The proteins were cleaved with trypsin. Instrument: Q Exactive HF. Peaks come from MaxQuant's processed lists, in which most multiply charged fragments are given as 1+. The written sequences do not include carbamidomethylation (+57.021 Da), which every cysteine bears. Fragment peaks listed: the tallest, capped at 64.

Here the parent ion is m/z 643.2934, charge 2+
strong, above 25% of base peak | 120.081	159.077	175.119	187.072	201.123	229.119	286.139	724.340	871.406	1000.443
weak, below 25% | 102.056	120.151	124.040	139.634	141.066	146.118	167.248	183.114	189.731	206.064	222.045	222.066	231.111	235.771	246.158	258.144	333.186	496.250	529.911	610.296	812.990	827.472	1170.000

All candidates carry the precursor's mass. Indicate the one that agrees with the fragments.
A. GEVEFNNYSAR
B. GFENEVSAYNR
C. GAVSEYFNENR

The answer is A.

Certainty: 0.99
Matched peaks:
- imm E, 102.056
- imm F, 120.081
- a2, 159.077
- y1, 175.119
- b2, 187.072
- internal EV-CO, 201.123
- internal EV, 229.119
- y2, 246.158
- a3, 258.144
- b3, 286.139
- y3, 333.186
- y4, 496.250
- y5, 610.296
- y6, 724.340
- y7, 871.406
- y8, 1000.443